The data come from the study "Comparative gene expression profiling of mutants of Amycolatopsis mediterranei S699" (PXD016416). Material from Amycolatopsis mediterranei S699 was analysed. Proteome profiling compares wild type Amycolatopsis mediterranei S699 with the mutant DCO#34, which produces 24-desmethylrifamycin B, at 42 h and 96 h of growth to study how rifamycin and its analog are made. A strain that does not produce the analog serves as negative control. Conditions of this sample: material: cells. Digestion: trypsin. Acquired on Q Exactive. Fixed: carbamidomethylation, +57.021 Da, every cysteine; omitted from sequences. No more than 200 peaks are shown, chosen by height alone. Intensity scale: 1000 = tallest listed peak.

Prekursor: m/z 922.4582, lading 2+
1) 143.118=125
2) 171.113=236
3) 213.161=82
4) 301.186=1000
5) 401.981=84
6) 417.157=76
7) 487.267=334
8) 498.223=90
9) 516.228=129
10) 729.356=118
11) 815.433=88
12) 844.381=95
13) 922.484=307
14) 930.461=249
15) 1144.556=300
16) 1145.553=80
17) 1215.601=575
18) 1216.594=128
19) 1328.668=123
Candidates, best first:
1) VAEDTIADVDASGLWPGK	probable, 90%
Chemical formula: C81H126N20O29
Error: +1.0 ppm
Matched intensity: 84%
Species: Amycolatopsis mediterranei
Measured neutral mass: 1842.902 Da
Peaks accounted for: 301.19 y3, 487.27 y4, 815.43 y8, 930.46 y9, 1144.56 y11, 1215.60 y12, 1328.67 y13, 171.11 b2, 516.23 b5, 498.22 b5-H2O, 143.12 a2, 417.16 internal-AEDT, 1145.55 y11 M+1, 1216.59 y12 M+1